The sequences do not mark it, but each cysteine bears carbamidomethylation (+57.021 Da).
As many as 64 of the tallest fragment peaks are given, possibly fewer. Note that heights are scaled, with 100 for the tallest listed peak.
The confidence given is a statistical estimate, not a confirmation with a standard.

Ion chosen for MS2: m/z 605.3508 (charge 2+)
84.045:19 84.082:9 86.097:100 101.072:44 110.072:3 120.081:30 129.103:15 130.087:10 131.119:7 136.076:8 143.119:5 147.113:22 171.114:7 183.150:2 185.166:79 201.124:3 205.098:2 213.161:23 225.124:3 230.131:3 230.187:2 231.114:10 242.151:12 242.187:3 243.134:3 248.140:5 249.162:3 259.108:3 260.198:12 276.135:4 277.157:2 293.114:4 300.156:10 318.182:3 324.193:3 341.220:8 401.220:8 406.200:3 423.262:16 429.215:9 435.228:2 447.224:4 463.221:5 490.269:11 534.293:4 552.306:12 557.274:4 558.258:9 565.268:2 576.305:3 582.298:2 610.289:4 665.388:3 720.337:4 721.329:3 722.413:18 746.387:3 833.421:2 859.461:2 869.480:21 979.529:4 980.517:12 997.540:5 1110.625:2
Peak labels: y1 (147.113), y2 (260.198), y3 (423.262), y4 (552.306), y5 (665.388), y6 (722.413), y7 (869.480), y8 (997.540), y9 (1110.625), b2 (213.161), b3 (341.220), y1-H2O (129.103), y1-NH3 (130.087), y2-H2O (242.187), y4-H2O (534.293), y8-H2O (979.529), y8-NH3 (980.517), y8-H2O++ (490.269), b3-NH3 (324.193), a2 (185.166), GL-CO internal (143.119), GL internal (171.114), FG internal (205.098), LE-H2O internal (225.124), LQ internal (242.151), LE internal (243.134), QF-CO internal (248.140), YL-CO internal (249.162), QF internal (276.135), YL internal (277.157), EY internal (293.114), GLE internal (300.156), FGL internal (318.182), LEY internal (406.200), FGLE internal (447.224), GLEY internal (463.221), Imm-E-H2O (84.045), Imm-K-NH3 (84.082), Imm-L/I (86.097), Imm-Q (101.072), Imm-F (120.081), Imm-Y (136.076)
Candidate: VLQFGLEYLK (99%)
Modifications: none
Formula: C59H92N12O15
Precursor mass error: +5.4 ppm
Share of listed intensity explained: 86%
Bond coverage: 9 of 9
Taxon: Kuenenia stuttgartiensis
Order taken from the database: none

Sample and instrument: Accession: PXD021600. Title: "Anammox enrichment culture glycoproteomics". The study covers Candidatus Kuenenia stuttgartensis and Candidatus Brocadia sapporoensis. Proteins were digested with trypsin. Instrument = Q Exactive; fragmentation = HCD.